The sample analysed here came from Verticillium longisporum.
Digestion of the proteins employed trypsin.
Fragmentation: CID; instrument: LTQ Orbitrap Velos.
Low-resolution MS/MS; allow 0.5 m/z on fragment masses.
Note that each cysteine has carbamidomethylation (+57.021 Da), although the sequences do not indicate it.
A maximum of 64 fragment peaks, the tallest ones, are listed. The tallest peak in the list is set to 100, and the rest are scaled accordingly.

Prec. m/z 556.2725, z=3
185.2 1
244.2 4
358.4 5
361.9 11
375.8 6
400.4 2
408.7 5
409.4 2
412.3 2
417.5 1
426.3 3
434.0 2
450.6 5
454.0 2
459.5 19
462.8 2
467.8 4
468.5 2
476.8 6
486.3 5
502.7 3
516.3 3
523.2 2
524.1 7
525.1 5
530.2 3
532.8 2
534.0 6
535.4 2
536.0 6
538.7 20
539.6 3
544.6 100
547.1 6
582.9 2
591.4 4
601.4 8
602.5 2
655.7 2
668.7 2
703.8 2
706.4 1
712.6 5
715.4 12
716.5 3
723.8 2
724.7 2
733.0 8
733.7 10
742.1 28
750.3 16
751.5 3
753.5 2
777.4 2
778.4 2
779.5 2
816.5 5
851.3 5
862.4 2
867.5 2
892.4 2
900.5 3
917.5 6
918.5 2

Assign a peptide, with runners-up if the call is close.
* ALEEHAVTTNDQNPK, probability 0.99

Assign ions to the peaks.
y(2) = 244.2, b(7)²⁺ = 375.8, y(8)²⁺ = 459.5, b(9)²⁺ = 476.8, y(4) = 486.3, b(10)²⁺ = 534.0, y(10)²⁺ = 544.6, b(11)²⁺ = 591.4, y(5) = 601.4, y(5) isotope = 602.5, b(13)²⁺ = 712.6, y(6) = 715.4, y(6) isotope = 716.5, y(13)-H2O²⁺ = 733.0, y(13)²⁺ = 742.1, b(7) = 750.3, b(7) isotope = 751.5, y(7) = 816.5, y(8) = 917.5, y(8) isotope = 918.5

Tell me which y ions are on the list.
y2, y4, y5, y6, y7, y8, y10 and y13.

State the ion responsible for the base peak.
m/z 544.6 corresponds to y(10)²⁺, i.e. the last 10 residues (AVTTNDQNPK), charge 2+.